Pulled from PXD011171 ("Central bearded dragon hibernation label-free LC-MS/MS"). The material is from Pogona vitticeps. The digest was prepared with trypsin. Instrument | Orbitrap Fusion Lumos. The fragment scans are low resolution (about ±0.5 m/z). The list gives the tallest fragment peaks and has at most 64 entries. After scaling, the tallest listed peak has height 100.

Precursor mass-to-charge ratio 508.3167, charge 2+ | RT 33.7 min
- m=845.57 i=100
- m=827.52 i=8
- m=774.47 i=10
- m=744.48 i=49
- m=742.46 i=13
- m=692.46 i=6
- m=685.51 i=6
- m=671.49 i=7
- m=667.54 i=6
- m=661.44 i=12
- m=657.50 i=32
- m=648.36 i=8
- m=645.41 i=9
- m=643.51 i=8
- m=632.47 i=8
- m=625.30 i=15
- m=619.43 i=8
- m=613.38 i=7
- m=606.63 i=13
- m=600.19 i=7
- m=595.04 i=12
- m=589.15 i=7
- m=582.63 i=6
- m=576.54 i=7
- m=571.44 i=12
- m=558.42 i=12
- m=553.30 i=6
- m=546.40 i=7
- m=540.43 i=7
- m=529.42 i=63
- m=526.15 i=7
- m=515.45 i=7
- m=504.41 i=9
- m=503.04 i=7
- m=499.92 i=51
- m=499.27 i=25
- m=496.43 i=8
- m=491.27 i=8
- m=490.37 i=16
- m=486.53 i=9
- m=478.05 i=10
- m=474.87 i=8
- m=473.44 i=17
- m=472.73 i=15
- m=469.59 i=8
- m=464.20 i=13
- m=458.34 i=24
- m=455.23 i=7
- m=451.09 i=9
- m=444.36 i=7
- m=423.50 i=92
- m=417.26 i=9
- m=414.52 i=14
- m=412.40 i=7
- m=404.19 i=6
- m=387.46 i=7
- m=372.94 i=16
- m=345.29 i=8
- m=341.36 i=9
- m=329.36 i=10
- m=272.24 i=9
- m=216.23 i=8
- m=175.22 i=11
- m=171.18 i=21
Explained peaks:
* 175.22 = y1+ +R
* 458.34 = y4+ +VIA
* 529.42 = y5+ +A
* 744.48 = y7+ +KS
* 372.94 = y7++
* 272.24 = b3+ +SLA
* 558.42 = b6+ +KSA
* 657.50 = b7+ +V
* 341.36 = y3-H2O+
* 540.43 = b6-H2O+
* 499.27 = p-H2O++
Proposed peptide: SLAKSAVIAR
Certainty: fairly high
Modified residues: none; Molecular formula: C44H82N14O13; Precursor mass error: +0.3 ppm; Matched intensity: 27%; Backbone bonds with an ion: 5 of 9; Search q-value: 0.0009; From protein: threonine--tRNA ligase (LOC110081517, A0ABM5F3Z2); Position in protein: 88-97; Order not shown by the fragments: S1-A3, K4-S5, I8-A9